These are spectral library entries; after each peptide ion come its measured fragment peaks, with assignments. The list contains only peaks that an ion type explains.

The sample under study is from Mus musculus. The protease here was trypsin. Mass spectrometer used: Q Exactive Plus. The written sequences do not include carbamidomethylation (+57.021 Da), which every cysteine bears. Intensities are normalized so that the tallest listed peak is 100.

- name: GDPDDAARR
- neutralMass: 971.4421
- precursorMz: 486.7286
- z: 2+
       mz intensity annotation
=============================
   70.066        20 P immonium
  112.087         5 R-NH3 immonium
  145.061         2        a2
  158.093         1    y1-NH3
  173.056         2        b2
  175.119        15        y1
  185.092         2 int(DP-CO)
  213.087         4   int(DP)
  237.151        16      y4++
  286.151         1  y5-NH3++
  294.664        20      y5++
  328.115         4  int(DPD)
  343.664         1  y6-NH3++
  352.177         2      y6++
  385.229         1    y3-NH3
  391.700         4  y7-H2O++
  392.191        10  y7-NH3++
  400.704       100      y7++
  449.705         1  y8-NH3++
  456.267         1    y4-NH3
  473.295         3        y4
  571.293         4    y5-NH3
  588.321         2        y5
  626.291         4 int(PDDAAR)
  686.321         5    y6-NH3
  703.344         2        y6
  783.369         2    y7-NH3
Match confidence: 99%

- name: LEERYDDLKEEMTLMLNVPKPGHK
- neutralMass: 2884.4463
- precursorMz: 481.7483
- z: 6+
       mz intensity annotation
=============================
  214.118         5   int(NV)
  215.139        20        a2
  217.136        28 int(LM-CO)
  226.155        18   int(PK)
  228.134        42   int(LN)
  241.081         4 int(EE-H2O)
  243.133        13        b2
  245.131        14   int(LM)
  259.091         7   int(EE)
  261.091         3   int(EM)
  284.172         7        y2
  292.140        11  int(PGH)
  311.171         4  int(NVP)
  327.200         5  int(LNV)
  332.200         5      y6++
  359.175        22  int(MLN)
  420.233        23    y4-H2O
  438.245        91        y4
  495.295         6      y9++
  517.290        10 int(PKPGH)
  663.393       100        y6
  710.834         6     b11++
  762.458         5        y7
  806.367         5        b6
  876.492         5        y8
  921.390        43        b7
 1034.474        32        b8
 1162.563         5        b9
Match confidence: 99%